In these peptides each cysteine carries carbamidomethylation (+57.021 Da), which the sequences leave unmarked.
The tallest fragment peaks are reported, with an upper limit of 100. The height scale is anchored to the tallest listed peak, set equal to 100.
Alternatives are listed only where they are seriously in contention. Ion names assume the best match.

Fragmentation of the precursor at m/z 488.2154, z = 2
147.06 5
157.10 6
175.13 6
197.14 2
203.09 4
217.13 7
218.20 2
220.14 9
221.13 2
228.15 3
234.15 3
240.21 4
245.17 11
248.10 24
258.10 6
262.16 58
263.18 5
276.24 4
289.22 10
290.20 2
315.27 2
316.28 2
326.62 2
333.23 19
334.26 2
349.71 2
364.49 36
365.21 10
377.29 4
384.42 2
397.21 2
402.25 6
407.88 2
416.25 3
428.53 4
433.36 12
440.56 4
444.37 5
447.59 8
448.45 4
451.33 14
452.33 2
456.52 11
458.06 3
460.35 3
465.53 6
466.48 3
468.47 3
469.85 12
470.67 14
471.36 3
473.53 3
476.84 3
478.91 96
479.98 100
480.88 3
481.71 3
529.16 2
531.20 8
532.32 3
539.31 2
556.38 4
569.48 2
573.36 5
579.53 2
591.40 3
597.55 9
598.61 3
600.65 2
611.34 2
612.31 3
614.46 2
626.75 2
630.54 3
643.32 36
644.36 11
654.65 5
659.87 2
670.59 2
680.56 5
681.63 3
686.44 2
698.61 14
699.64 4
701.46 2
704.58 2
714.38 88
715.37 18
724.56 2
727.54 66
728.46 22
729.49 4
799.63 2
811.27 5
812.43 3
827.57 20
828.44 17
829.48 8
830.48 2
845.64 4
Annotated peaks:
147.06 y_1+
234.15 a_2+
245.17 b_2-NH3+
262.16 b_2+
315.27 b_3-H2O+
333.23 b_3+
365.21 y_3+
478.91 p-H2O++
611.34 b_5+
643.32 y_5+
644.36 y_5+ iso1
714.38 y_6+
715.37 y_6+ iso1
828.44 y_7+
829.48 y_7+ iso1
First choice: FNAYDAM[Oxidation]K
Probability correct: 99%
Modified residues: oxidation on M7
Monoisotopic mass: 974.4168 Da
Precursor error: -0.5 ppm
Share of listed intensity explained: 39%
Bonds covered: 5 of 7
Protein match: Large ribosomal subunit protein uL4m (Tb11.02.3810, Q385G8)
Taxon: Trypanosoma brucei
Precursor neutral mass: 974.416 Da
Order not fixed by the main ion series: Y4-D5, A6-M7

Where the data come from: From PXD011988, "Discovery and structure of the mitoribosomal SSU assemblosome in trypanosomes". Taxonomy: Trypanosoma brucei brucei TREU927. Sample details: strain: TREU927; material: affinity-purified mitoribosomal small subunit assembly intermediate. Enzyme: trypsin. The spectra were recorded on LTQ Orbitrap Elite. Expect fragment mass errors of up to 0.5 m/z.